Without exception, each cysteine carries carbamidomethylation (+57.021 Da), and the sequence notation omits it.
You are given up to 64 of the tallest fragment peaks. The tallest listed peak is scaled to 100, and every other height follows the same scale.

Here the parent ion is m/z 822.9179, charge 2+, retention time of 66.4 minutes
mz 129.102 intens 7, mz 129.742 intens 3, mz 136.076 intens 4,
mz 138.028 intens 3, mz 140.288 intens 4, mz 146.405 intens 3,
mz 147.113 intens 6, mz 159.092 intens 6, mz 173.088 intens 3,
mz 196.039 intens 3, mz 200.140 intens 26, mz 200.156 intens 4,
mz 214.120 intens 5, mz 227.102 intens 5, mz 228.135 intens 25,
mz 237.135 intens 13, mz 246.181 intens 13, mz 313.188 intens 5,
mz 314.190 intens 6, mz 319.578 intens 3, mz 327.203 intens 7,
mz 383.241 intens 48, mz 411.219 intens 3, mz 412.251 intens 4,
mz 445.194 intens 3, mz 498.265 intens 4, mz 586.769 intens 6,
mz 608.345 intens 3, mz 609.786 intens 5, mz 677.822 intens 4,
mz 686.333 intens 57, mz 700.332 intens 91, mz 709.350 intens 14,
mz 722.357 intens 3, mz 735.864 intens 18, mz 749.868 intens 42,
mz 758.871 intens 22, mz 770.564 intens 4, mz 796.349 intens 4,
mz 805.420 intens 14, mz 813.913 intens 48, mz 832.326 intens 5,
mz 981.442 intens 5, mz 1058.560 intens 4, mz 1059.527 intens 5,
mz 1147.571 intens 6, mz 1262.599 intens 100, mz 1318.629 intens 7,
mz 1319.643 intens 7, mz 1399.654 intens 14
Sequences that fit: {"NIVCVGRNYADHVK": "99%"}
Formula: C70H113N23O21S; Calculated monoisotopic mass: 1643.8202 Da; Mass error: +0.6 ppm; Intensity explained: 70%; From protein: Oxaloacetate tautomerase FAHD1, mitochondrial (Fahd1, Q8R0F8); Location: 16-29
Fragment annotation:
- 129.10: y1-H2O
- 136.08: Imm-Y
- 147.11: y1
- 200.14: a2
- 228.14: b2
- 237.14: internal HV
- 246.18: y2
- 327.20: b3
- 383.24: y3
- 498.27: y4
- 700.33: b12++
- 709.35: y12++
- 749.87: b13++
- 813.91: precursor-H2O++
- 1059.53: y9
- 1147.57: b10
- 1262.60: b11
- 1318.63: y11
- 1319.64: y11 M+1
- 1399.65: b12

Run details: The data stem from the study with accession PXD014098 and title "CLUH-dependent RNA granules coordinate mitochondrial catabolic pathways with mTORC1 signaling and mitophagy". Sample source (organism): Mus musculus. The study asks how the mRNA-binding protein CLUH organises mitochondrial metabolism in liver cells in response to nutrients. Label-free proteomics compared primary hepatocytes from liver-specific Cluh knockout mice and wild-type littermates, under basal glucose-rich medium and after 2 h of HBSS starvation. Conditions of this sample: material: primary hepatocytes; genotype: liver-specific Cluh knockout. The enzyme used for digestion was trypsin. Instrument and fragmentation method: Q Exactive, HCD.